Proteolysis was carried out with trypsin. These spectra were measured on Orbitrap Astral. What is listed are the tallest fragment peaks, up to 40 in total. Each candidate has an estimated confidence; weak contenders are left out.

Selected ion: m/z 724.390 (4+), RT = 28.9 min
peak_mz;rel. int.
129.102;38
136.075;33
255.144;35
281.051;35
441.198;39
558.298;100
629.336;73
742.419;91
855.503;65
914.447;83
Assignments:
m/z 558.30: y5
m/z 629.34: y6
m/z 742.42: y7
m/z 855.50: y8
m/z 914.45: b18++
m/z 255.14: y2-NH3
m/z 441.20: internal PDLD
m/z 136.08: immonium Y
Best match: ASPDLDKGSHIVVSSYNGIVLLAGQTPR
Certainty: low
Precursor neutral mass: 2893.531 Da